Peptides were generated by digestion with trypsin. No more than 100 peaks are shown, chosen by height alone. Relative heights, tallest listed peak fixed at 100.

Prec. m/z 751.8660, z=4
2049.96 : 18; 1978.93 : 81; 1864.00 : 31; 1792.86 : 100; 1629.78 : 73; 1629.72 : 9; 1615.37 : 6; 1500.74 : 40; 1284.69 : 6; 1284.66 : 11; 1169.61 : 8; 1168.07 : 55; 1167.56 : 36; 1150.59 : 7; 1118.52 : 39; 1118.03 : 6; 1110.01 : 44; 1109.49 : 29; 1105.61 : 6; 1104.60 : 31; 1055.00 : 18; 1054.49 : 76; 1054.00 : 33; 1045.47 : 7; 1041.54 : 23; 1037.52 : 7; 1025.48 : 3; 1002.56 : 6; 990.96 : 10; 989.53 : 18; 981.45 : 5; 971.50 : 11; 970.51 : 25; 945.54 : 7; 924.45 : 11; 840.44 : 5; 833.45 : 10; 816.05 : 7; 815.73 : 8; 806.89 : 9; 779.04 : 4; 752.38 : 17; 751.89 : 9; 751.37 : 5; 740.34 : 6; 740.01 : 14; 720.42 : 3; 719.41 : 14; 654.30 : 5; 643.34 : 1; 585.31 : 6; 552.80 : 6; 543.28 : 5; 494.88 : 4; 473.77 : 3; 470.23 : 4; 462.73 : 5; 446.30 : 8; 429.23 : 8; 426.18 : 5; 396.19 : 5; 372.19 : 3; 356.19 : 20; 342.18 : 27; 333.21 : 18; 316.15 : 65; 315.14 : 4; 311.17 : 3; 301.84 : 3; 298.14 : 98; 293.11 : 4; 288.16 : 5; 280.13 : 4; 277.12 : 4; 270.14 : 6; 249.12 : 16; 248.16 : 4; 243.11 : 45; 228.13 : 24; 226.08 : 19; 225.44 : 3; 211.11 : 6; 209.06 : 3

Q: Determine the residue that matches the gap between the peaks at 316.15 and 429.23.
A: The gap equals 113.08 and corresponds to leucine or isoleucine (L/I), which has a residue mass of 113.08.

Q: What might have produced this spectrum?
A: DSLINQVQGAWYESEDKAHNSWLSVK (99%)

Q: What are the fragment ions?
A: 333.21 y3, 446.30 y4, 719.41 y6, 833.45 y7, 970.51 y8, 1041.54 y9, 585.31 y10(2+), 1284.66 y11, 1500.74 y13, 1629.78 y14, 1792.86 y15, 1978.93 y16, 2049.96 y17, 1025.48 y17(2+), 1054.00 y18(2+), 1118.03 y19(2+), 1167.56 y20(2+), 316.15 b3, 429.23 b4, 543.28 b5, 806.89 y14-NH3(2+), 981.45 y16-NH3(2+), 1045.47 y18-NH3(2+), 1109.49 y19-NH3(2+), 298.14 b3-H2O, 654.30 b6-NH3, 288.16 a3, 228.13 int. IN, 243.11 int. NQ, 293.11 int. YE, 315.14 int. GAW, 342.18 int. NQV, 356.19 int. INQ, 470.23 int. NQVQ, 720.42 y6 iso1

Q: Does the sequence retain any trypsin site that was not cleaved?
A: Uncut after K17; total 1.

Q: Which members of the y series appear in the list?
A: y3, y4, y6, y7, y8, y9, y10, y11, y13, y14, y15, y16, y17, y18, y19 and y20.

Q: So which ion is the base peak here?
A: m/z 1792.86: y15, the last 15 residues (YESEDKAHNSWLSVK), charge 1+.

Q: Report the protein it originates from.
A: MSC1 protein (SMACR_07332, A0A8S8ZCX6), residues 100 to 125.